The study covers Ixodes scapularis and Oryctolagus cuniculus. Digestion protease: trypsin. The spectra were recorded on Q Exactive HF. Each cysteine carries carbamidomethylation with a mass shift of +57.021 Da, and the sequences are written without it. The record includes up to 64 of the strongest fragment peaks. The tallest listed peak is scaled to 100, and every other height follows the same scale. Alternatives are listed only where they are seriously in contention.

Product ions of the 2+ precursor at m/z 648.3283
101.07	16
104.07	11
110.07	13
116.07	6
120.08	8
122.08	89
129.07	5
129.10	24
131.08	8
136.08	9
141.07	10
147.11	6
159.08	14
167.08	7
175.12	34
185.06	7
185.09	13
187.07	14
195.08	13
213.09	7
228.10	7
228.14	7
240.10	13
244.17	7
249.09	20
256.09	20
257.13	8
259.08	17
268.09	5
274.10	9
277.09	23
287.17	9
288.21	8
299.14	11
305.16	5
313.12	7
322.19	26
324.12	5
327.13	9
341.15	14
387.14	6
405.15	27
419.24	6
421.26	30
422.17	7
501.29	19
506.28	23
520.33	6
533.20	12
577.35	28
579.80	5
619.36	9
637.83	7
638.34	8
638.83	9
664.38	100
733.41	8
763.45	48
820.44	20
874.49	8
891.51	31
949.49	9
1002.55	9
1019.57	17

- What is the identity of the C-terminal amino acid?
  Arginine (R)

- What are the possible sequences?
  1. M[Oxidation]EQQVSGVVFR - firm, 99%

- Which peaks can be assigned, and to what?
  [(101.07, "Imm-Q"), (120.08, "Imm-F"), (175.12, "y1"), (213.09, "b2-CH4SO"), (228.14, "int. QV"), (249.09, "a2"), (257.13, "int. QQ"), (259.08, "b2-H2O"), (277.09, "b2"), (305.16, "y2-NH3"), (322.19, "y2"), (341.15, "b3-CH4SO"), (387.14, "b3-H2O"), (405.15, "b3"), (421.26, "y3"), (501.29, "y9-H2O++"), (520.33, "y4"), (533.20, "b4"), (577.35, "y5"), (664.38, "y6"), (763.45, "y7"), (874.49, "y8-NH3"), (891.51, "y8"), (1002.55, "y9-NH3"), (1019.57, "y9")]
Likely interfering peptide: ADSAESNLSMIR (2+), giving b2 187.07, b3 274.10, y2 288.21, y3 419.24, y4 506.28, y5 619.36, y6 733.41, y7 820.44, y8 949.49